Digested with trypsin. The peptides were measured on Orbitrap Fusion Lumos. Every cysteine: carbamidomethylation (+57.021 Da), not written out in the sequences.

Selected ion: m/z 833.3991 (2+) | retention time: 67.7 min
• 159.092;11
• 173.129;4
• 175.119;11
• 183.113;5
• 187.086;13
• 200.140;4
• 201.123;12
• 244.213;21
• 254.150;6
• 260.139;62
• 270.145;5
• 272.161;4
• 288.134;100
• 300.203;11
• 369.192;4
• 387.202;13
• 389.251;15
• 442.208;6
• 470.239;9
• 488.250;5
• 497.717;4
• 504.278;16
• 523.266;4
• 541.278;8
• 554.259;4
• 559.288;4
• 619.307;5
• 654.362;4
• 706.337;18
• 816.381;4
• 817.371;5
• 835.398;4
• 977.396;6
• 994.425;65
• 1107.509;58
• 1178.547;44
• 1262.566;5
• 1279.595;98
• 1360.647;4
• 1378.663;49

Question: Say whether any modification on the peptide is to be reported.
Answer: The answer is no.

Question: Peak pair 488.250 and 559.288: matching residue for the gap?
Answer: The residue matching the gap of 71.038 is alanine (A), residue mass 71.037.

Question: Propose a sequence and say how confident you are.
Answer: TWVTALCQSDDLTR [near certain]

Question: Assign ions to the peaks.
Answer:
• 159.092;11 [immonium W]
• 173.129;4 [int. VT-CO]
• 175.119;11 [y1]
• 183.113;5 [int. VT-H2O]
• 187.086;13 [none]
• 200.140;4 [none]
• 201.123;12 [int. VT]
• 244.213;21 [none]
• 254.150;6 [int. VTA-H2O]
• 260.139;62 [a2]
• 270.145;5 [none]
• 272.161;4 [int. VTA]
• 288.134;100 [b2]
• 300.203;11 [none]
• 369.192;4 [b3-H2O]
• 387.202;13 [b3]
• 389.251;15 [y3]
• 442.208;6 [none]
• 470.239;9 [b4-H2O]
• 488.250;5 [b4]
• 497.717;4 [y8^2]
• 504.278;16 [y4]
• 523.266;4 [none]
• 541.278;8 [b5-H2O]
• 554.259;4 [y9^2]
• 559.288;4 [b5]
• 619.307;5 [y5]
• 654.362;4 [b6-H2O]
• 706.337;18 [y6]
• 816.381;4 [y7-H2O]
• 817.371;5 [y7-NH3]
• 835.398;4 [none]
• 977.396;6 [y8-NH3]
• 994.425;65 [y8]
• 1107.509;58 [y9]
• 1178.547;44 [y10]
• 1262.566;5 [y11-NH3]
• 1279.595;98 [y11]
• 1360.647;4 [y12-H2O]
• 1378.663;49 [y12]

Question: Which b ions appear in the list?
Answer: b2, b3, b4 and b5.